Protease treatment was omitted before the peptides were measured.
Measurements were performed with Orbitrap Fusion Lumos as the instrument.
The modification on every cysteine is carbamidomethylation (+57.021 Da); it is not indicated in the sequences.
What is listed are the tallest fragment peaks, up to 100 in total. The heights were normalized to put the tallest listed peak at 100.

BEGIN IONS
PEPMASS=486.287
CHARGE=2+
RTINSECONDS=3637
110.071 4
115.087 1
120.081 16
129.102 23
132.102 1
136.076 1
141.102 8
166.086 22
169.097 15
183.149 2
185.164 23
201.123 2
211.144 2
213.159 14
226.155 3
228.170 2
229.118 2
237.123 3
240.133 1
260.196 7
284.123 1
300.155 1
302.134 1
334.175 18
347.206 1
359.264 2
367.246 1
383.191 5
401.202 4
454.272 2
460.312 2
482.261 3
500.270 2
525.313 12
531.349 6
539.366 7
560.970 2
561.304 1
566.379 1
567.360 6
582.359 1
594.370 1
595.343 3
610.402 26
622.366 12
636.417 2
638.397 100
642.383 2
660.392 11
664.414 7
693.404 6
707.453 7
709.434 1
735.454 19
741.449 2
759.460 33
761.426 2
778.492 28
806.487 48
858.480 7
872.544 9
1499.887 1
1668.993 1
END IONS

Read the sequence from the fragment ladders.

For precursor m/z 486.287 and charge 2+: neutral mass 970.559 Da.

Series: y; read from: C-terminus; start: water plus a proton (19.018):
y1 166.086: +147.068 = F
y2 237.123: +71.037 = A
y3 334.175: +97.052 = P
y? 761.426: +427.251 = an unread stretch
y? 858.480: +97.054 = P
Gap between the last y ion and the whole peptide (MH+): 113.09 = L/I

b ions: N-terminus first, starting mass one proton (1.007):
b2 211.144: +210.137 = a gap consistent with L/I + P
b3 367.246: +156.102 = R
b4 454.272: +87.026 = S
b5 567.360: +113.088 = L/I
b6 638.397: +71.037 = A
b7 735.454: +97.057 = P
b8 806.487: +71.033 = A
From the end of the b ladder to the whole peptide (MH+, less water): 147.07 = F

The matched sequence, LPRSLAPAF, has a theoretical mass of 970.560 Da. Telling L from I takes more than these masses.

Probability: 99%
Annotation:
immonium F: 120.08
internal AP-CO: 141.10
y1: 166.09
internal AP: 169.10
a2: 183.15
internal SL: 201.12
b2: 211.14
y2: 237.12
internal APA: 240.13
y3: 334.18
b3: 367.25
b4: 454.27
internal PRSLA: 525.31
a5: 539.37
b5: 567.36
a6: 610.40
internal PRSLAP: 622.37
b6: 638.40
a7: 707.45
b7: 735.45
y7: 761.43
a8: 778.49
b8: 806.49
y8: 858.48
Probably co-isolated: VLVEATVKL, charge 2, m/z 486.31; its peaks: y1 132.10, b2 213.16, y2 260.20, y3 359.26, y4 460.31, y5 531.35, y6 660.39, y7 759.46, y8 872.54